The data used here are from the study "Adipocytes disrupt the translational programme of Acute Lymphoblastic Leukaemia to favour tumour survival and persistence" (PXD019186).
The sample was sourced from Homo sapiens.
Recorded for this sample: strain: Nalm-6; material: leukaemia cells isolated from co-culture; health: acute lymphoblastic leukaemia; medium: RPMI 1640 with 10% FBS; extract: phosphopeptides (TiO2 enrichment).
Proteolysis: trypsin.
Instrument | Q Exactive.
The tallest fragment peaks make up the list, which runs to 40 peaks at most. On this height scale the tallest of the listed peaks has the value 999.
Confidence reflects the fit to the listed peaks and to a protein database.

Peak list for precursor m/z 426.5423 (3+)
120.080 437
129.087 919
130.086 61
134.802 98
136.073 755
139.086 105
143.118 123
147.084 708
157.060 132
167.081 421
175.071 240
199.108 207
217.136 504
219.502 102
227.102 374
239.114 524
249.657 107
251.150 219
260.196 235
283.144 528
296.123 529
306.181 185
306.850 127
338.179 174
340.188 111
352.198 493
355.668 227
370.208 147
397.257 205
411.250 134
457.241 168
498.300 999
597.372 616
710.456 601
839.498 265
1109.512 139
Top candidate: SSS(ph)PELVTHLK
Confidence: 0.60
Other contenders: SS(ph)SPELVTHLK (0.25); S(ph)SSPELVTHLK (0.10)
Taxon: Homo sapiens
Peaks accounted for, taking the likeliest candidate: y1-NH3 130.086, b2-H2O 157.060, b2 175.071, y4^2 249.657, y2 260.196, VTH internal 338.179, PEL internal 340.188, THL internal 352.198, y3 397.257, y7-H2O^2 411.250, y4 498.300, y5 597.372, y6 710.456, y7 839.498